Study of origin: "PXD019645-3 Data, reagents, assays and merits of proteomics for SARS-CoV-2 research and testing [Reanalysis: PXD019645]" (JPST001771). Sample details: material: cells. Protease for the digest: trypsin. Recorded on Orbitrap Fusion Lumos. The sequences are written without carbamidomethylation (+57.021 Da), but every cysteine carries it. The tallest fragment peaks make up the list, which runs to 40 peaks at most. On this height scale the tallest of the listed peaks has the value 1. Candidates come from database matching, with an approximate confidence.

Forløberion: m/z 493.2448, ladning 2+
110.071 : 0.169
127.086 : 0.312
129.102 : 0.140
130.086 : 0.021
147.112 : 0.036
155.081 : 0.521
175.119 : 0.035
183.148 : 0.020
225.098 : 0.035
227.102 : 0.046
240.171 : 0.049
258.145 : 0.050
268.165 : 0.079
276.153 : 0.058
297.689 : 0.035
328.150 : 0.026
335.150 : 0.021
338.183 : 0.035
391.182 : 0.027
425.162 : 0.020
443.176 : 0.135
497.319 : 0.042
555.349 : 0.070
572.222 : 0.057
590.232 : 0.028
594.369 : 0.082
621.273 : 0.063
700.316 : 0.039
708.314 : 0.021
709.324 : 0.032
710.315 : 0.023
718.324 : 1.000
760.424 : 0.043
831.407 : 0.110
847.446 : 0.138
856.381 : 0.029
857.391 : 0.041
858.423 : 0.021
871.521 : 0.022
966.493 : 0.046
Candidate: GPLPETDEK (firm, 99%)
Modified residues: none
Formula: C42H68N10O17
Theoretical neutral mass: 984.4764 Da
Interpreted peaks: 127.09 (a2); 129.10 (y1-H2O); 130.09 (y1-NH3); 147.11 (y1); 155.08 (b2); 227.10 (PE internal); 240.17 (a3); 258.15 (y2-H2O); 268.17 (b3); 276.15 (y2); 328.15 (PET internal); 391.18 (y3); 443.18 (PETD internal); 572.22 (PETDE internal); 621.27 (y5); 700.32 (y6-H2O); 718.32 (y6); 831.41 (y7)